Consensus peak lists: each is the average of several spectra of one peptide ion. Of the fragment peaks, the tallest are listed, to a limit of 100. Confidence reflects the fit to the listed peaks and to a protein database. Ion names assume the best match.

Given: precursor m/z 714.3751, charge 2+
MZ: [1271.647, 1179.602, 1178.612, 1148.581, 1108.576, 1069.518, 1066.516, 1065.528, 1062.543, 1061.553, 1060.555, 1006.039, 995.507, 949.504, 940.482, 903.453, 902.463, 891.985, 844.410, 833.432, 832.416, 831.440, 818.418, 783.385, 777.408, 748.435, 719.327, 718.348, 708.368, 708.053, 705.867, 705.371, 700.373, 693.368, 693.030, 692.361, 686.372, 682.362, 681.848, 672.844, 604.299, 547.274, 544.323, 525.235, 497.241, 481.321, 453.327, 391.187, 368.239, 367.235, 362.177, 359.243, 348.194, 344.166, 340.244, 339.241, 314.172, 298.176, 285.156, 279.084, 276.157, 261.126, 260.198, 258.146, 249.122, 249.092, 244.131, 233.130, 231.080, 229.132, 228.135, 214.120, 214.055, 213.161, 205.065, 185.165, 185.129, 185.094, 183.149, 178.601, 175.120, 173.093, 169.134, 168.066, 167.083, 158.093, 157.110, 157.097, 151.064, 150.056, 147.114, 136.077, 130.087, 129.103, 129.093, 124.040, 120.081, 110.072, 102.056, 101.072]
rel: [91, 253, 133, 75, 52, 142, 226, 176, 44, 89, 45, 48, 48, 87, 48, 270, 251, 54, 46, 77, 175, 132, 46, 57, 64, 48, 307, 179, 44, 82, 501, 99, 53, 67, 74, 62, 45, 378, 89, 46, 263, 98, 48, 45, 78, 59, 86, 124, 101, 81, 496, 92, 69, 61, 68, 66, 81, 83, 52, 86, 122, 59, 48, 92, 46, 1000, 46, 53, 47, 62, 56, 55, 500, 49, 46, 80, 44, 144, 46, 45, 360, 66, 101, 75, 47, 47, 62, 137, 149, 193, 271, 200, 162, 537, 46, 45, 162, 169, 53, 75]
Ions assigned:
mz,ion
175.120,y1
359.243,y3
995.507,y8
1108.576,y9
1271.647,y10
777.408,b6
940.482,b7
1069.518,b8
157.110,y1-18
158.093,y1-17
229.132,y2-17
705.371,p-18^2
705.867,p-17^2
102.056,imm E
136.077,imm Y
Suggested sequence: RYLGTWYEIAR
Confidence in the match: high
Protein match: Outer membrane lipoprotein Blc (blc, P0A901); Residues: 38-48; Stretches of unproven order: G4-W6, I9-A10

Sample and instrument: The sample was taken from Escherichia coli. Dissociation method: HCD.